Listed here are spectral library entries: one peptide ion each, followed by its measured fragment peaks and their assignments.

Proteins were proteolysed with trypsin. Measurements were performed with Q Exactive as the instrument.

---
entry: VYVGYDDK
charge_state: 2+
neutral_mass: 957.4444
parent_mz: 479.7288
peakList:
  - mz: 101.070
    intensity: 2
  - mz: 102.055
    intensity: 6
  - mz: 110.071
    intensity: 4
  - mz: 119.049
    intensity: 1
  - mz: 120.081
    intensity: 2
  - mz: 129.066
    intensity: 3
  - mz: 129.102
    intensity: 19
    label: "y_1-H2O"
  - mz: 130.086
    intensity: 8
    label: "y_1-NH3"
  - mz: 136.075
    intensity: 100
    label: "Imm-Y"
  - mz: 147.112
    intensity: 15
    label: "y_1"
  - mz: 157.097
    intensity: 2
    label: "internal-VG"
  - mz: 157.133
    intensity: 3
  - mz: 169.134
    intensity: 3
  - mz: 173.128
    intensity: 3
  - mz: 175.118
    intensity: 6
  - mz: 183.111
    intensity: 1
  - mz: 187.144
    intensity: 3
  - mz: 193.097
    intensity: 8
    label: "internal-GY-CO"
  - mz: 197.128
    intensity: 12
  - mz: 199.107
    intensity: 2
  - mz: 200.139
    intensity: 1
  - mz: 201.122
    intensity: 2
  - mz: 215.138
    intensity: 10
  - mz: 221.092
    intensity: 3
    label: "internal-GY"
  - mz: 225.123
    intensity: 3
  - mz: 227.102
    intensity: 3
  - mz: 235.143
    intensity: 45
    label: "a_2"
  - mz: 240.097
    intensity: 3
  - mz: 243.133
    intensity: 1
  - mz: 249.098
    intensity: 3
  - mz: 258.144
    intensity: 3
  - mz: 262.139
    intensity: 25
    label: "y_2"
  - mz: 263.138
    intensity: 12
    label: "b_2"
  - mz: 267.108
    intensity: 5
  - mz: 276.166
    intensity: 6
  - mz: 279.097
    intensity: 2
    label: "internal-YD"
  - mz: 298.139
    intensity: 5
  - mz: 320.160
    intensity: 2
    label: "internal-YVG"
  - mz: 336.118
    intensity: 5
    label: "internal-GYD"
  - mz: 339.167
    intensity: 5
  - mz: 354.214
    intensity: 3
  - mz: 359.159
    intensity: 1
    label: "y_3-H2O"
  - mz: 371.240
    intensity: 2
  - mz: 377.166
    intensity: 12
    label: "y_3"
  - mz: 435.185
    intensity: 1
    label: "internal-VGYD"
  - mz: 451.145
    intensity: 3
    label: "internal-GYDD"
  - mz: 451.229
    intensity: 4
  - mz: 485.234
    intensity: 1
  - mz: 487.252
    intensity: 4
  - mz: 493.204
    intensity: 3
  - mz: 502.261
    intensity: 15
  - mz: 540.231
    intensity: 6
    label: "y_4"
  - mz: 542.307
    intensity: 2
  - mz: 564.241
    intensity: 3
  - mz: 597.250
    intensity: 23
    label: "y_5"
  - mz: 643.352
    intensity: 7
  - mz: 661.323
    intensity: 2
  - mz: 696.318
    intensity: 20
    label: "y_6"
  - mz: 715.371
    intensity: 4
  - mz: 742.421
    intensity: 2
  - mz: 743.423
    intensity: 5
  - mz: 843.456
    intensity: 2
  - mz: 844.471
    intensity: 2
  - mz: 859.380
    intensity: 7
    label: "y_7"
Confidence: confident, 99%